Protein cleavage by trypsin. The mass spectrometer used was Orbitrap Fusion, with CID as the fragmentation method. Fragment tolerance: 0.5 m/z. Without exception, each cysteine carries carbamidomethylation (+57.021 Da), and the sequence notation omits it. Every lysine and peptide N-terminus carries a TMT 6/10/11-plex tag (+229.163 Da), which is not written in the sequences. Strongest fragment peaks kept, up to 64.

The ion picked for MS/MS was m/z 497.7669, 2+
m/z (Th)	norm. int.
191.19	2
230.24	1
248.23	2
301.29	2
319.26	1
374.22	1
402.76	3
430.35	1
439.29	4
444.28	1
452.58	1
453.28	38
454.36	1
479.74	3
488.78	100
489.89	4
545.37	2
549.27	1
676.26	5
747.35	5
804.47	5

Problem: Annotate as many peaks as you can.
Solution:
488.78 → prec-H2O^2
676.26 → b4
747.35 → b5
804.47 → b6

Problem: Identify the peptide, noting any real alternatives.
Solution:
#1 MALMAGTA: 99%

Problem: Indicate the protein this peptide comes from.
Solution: 60S ribosomal protein L10 (PAPYR_5334, A0ABQ8UHV8), residues 211 to 218.

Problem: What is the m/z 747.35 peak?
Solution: mz=747.35; ion=b5; description=the first 5 residues (MALMA), charge 1+

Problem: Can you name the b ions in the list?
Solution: b4, b5 and b6.

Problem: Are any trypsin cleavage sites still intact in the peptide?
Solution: There are none.